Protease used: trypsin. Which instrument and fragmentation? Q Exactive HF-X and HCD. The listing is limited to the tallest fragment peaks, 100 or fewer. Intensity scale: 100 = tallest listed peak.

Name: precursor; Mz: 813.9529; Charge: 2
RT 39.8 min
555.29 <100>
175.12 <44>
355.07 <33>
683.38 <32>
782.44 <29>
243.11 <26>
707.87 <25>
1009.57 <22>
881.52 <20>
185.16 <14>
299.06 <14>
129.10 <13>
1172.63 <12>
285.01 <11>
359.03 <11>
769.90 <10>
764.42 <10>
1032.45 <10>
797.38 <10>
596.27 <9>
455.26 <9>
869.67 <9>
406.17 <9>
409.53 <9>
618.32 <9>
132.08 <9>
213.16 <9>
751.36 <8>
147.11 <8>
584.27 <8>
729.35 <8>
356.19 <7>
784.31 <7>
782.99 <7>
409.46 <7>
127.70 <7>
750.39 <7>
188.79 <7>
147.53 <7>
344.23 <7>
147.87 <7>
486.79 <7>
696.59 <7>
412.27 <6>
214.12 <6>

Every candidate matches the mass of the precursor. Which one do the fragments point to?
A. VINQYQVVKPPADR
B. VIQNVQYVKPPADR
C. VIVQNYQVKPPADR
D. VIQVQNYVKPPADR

Best fit: A
Number of matched b and y ions: 12 for A, 9 for B, 7 for C and 7 for D.

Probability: 99%
Peaks accounted for: 175.12 (y1+) | 555.29 (y5+) | 683.38 (y6+) | 782.44 (y7+) | 881.52 (y8+) | 1009.57 (y9+) | 1172.63 (y10+) | 707.87 (y12++) | 764.42 (y13++) | 213.16 (b2+) | 455.26 (b4+) | 618.32 (b5+) | 729.35 (b6-NH3+) | 185.16 (a2+) | 243.11 (internal NQ) | 356.19 (internal INQ) | 406.17 (internal NQY)